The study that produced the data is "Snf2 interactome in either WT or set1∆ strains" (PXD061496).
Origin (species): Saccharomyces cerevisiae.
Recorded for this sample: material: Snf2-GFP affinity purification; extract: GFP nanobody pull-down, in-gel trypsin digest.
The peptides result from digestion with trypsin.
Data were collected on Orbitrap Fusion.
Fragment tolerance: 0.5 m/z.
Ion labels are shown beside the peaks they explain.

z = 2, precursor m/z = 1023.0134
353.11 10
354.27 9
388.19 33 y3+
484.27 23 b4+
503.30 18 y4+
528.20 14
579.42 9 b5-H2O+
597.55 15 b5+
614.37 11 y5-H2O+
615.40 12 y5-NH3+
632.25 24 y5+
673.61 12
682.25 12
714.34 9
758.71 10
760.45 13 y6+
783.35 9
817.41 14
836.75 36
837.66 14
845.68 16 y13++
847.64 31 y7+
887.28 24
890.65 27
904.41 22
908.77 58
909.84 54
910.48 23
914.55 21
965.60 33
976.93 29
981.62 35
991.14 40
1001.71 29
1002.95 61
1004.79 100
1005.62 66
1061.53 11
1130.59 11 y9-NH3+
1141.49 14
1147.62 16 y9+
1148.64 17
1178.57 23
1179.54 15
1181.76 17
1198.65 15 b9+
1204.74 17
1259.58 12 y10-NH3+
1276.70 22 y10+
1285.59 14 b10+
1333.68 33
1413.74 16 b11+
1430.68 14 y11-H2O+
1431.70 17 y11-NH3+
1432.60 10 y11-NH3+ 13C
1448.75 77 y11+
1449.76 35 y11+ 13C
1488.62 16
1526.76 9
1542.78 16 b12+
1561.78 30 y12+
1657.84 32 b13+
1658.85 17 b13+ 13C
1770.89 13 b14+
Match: ILEQID[+57.0215]ENWSKEDLQK - 50% / ILEQIDE[+57.0215]NWSKEDLQK - 25% / something unlisted - 25%
Precursor neutral mass: 2044.012 Da